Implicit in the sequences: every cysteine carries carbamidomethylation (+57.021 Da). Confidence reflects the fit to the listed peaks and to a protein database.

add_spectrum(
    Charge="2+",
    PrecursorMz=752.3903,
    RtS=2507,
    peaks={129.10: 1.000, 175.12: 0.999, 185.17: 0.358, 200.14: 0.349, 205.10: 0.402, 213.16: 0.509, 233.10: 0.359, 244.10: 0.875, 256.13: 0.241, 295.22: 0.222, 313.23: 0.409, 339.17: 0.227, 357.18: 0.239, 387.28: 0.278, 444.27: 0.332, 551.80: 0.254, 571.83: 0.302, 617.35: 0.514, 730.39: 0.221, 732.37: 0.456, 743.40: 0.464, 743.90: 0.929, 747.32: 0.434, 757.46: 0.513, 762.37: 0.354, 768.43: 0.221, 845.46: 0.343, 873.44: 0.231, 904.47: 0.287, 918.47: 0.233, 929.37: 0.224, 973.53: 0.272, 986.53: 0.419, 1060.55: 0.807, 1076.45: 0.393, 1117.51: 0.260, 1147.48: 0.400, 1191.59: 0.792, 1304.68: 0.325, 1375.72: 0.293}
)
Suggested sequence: MTERNDLQEVLR
ID confidence: 99%
Molecular formula: C61H106N20O22S | Mass error: +9.9 ppm | Share of listed intensity explained: 25% | Backbone bonds with an ion: 6 of 11 | Measured neutral mass: 1502.766 Da | Order not fixed by the main ion series: M1-T2, N5-D6, L7-E9, V10-L11
Peak annotations: y(1) (175.12), a(2) (205.10), b(2) (233.10), internal DLQ (357.18), y(3) (387.28), y(9)++ (571.83), b(6) (747.32), y(6) (757.46), y(8) (986.53), b(9) (1117.51)

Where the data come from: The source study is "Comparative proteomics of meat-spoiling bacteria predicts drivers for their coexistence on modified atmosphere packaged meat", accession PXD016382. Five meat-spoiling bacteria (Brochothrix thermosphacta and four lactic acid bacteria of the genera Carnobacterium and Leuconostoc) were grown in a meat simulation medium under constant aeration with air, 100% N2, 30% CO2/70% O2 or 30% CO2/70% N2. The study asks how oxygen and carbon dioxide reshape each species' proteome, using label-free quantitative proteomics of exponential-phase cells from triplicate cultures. Experimental condition: material: bacterial cells; medium: meat simulation medium; time: exponential growth phase. Peptides were produced with trypsin as the protease. Precursors were fragmented using HCD; instrument: Q Exactive HF-X.